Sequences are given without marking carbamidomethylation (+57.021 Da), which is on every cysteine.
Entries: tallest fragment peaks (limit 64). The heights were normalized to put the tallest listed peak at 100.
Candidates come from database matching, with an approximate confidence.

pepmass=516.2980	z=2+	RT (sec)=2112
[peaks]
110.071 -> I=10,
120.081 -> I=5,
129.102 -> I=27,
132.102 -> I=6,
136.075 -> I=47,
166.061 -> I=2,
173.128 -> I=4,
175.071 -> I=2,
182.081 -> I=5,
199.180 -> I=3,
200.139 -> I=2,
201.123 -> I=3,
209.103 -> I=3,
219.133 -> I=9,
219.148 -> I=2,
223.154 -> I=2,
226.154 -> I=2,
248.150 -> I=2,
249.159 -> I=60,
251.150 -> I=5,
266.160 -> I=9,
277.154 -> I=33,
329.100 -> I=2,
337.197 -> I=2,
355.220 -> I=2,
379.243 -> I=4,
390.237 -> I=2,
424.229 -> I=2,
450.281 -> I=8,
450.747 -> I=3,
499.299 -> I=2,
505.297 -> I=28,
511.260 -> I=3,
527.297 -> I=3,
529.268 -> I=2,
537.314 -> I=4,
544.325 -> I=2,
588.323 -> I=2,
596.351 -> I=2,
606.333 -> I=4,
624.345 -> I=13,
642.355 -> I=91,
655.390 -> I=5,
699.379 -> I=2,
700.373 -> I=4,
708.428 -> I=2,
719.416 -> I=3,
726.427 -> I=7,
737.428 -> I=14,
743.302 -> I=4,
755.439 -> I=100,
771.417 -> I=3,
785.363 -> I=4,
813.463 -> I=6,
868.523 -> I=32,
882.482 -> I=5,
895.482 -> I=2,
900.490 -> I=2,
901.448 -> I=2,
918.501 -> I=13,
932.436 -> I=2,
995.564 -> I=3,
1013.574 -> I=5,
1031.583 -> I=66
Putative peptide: YLIHKASSL
Confidence in the match: 99%
Elemental formula: C48H78N12O13
Calculated monoisotopic mass: 1030.5811 Da
Cleavages seen: 8 of 8
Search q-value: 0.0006
From protein: Oxysterol-binding protein-related protein 1 (OSBPL1A, Q9BXW6)
Measured neutral mass: 1030.581 Da
Order not fixed by the main ion series: none
Annotated peaks: 755.439: y(7) | 642.355: y(6) | 1031.583: precursor | 249.159: a(2) | 136.075: imm Y | 277.154: b(2) | 868.523: y(8) | 505.297: y(5) | 737.428: y(7)-H2O | 624.345: y(6)-H2O | 110.071: imm H | 219.133: y(2) | 266.160: internal HK | 450.281: internal IHKA | 726.427: b(6) | 132.102: y(1) | 813.463: b(7) | 251.150: internal IH | 655.390: b(5) | 882.482: b(8)-H2O | 379.243: internal IHK | 450.747: b(8)(2+) | 527.297: b(4) | 201.123: y(2)-H2O | 337.197: internal HKA | 900.490: b(8) | 424.229: internal HKAS | 175.071: internal SS | 390.237: b(3) | 200.139: internal KA | 223.154: internal IH-CO | 499.299: a(4)

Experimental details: Sample conditions: organism: Homo sapiens infected with Mycobacterium bovis BCG; strain: THP-1; material: macrophage-like cells (PMA-differentiated); treatment: infection with BCG-GFP; extract: HLA class I-bound peptides (W6/32 immunoprecipitation); fraction: pooled even HPLC fractions. No protease was added before measurement. Measured on Orbitrap Fusion Lumos.